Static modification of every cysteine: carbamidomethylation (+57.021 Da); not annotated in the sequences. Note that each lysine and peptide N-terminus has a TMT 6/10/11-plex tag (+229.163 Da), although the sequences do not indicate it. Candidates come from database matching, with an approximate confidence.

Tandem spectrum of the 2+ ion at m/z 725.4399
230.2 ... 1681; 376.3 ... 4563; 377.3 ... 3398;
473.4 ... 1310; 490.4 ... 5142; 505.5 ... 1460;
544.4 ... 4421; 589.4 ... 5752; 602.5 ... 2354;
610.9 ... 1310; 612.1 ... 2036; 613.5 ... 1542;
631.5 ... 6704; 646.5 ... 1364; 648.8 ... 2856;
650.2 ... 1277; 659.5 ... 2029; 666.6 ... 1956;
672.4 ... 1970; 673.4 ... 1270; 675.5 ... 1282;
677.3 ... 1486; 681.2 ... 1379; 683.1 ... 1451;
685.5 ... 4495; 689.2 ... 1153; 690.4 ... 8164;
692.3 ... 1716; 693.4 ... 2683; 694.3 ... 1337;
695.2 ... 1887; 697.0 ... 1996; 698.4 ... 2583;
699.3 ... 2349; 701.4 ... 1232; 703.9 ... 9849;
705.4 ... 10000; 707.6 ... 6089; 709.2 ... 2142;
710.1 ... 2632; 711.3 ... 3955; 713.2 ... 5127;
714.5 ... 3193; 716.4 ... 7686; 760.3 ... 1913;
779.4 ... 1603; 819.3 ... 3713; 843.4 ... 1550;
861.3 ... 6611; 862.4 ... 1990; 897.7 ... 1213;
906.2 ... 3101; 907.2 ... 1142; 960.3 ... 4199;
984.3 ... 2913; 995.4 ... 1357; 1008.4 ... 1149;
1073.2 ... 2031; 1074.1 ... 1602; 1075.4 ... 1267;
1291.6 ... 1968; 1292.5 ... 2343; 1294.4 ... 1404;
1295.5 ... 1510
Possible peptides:
#1 FLVTESPAK 99%
PTMs: only the fixed ones | Calculated mass: 1448.8645 Da | Mass error: +0.5 ppm | Explained intensity: 35% | Cleavages seen: 6 of 8 | Protein's organism: Homo sapiens | Observed mass: 1448.865 Da
Annotation: 690.4 (b(4)), 716.4 (precursor-H2O++), 631.5 (y(4)), 861.3 (y(6)), 589.4 (b(3)), 490.4 (b(2)), 376.3 (y(1)), 544.4 (y(3)), 960.3 (y(7)), 819.3 (b(5)), 862.4 (y(6) isotope), 672.4 (b(4)-H2O), 760.3 (y(5)), 843.4 (y(6)-H2O)

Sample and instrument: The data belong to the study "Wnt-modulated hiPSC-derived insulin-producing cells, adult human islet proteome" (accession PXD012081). This one is from Homo sapiens. Experimental condition: run type: fraction series; material: hiPSC-derived pancreatic endocrine cells and adult pancreatic islets (mixed in TMT pool); extract: basic pH reversed-phase peptide fraction. Digestion enzyme: trypsin. Fragmentation: CID; instrument: Orbitrap Fusion. Fragment m/z values are accurate only to about 0.5.